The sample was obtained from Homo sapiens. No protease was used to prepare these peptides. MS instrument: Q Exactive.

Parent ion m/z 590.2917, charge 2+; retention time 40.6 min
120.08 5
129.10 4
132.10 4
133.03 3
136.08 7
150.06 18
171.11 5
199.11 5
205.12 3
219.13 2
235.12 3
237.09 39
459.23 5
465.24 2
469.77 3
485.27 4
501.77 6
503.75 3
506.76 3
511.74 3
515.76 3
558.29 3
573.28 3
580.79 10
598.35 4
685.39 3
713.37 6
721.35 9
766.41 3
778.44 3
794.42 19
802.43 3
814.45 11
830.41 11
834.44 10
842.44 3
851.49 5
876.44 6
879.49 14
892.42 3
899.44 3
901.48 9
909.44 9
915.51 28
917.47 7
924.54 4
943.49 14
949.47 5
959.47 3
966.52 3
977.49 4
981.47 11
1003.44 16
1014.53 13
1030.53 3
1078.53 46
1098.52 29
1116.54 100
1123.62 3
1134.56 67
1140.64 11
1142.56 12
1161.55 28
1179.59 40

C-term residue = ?
Methionine, M.

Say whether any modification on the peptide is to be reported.
Yes. On the peptide: oxidation on M3.

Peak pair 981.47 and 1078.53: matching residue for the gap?
Delta = 97.06; match: proline (P) (residue mass 97.05).

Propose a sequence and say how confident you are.
1. TPM(ox)LKEGGISM 0.99

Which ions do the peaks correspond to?
150.06 [y1] | 171.11 [a2] | 199.11 [b2] | 237.09 [y2] | 459.23 [b4] | 506.76 [b10-H2O(2+)] | 515.76 [b10(2+)] | 558.29 [prec-CH4SO(2+)] | 721.35 [y7] | 766.41 [b8-CH4SO] | 830.41 [b8] | 834.44 [y8] | 879.49 [b9-CH4SO] | 943.49 [b9] | 966.52 [b10-CH4SO] | 981.47 [y9] | 1014.53 [y10-CH4SO] | 1030.53 [b10] | 1078.53 [y10]

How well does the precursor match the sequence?
The m/z calculates to 590.2910, so the error is +1.1 ppm.

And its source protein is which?
Eukaryotic translation initiation factor 4 gamma 3 (EIF4G3, O43432), residues 1325 to 1335.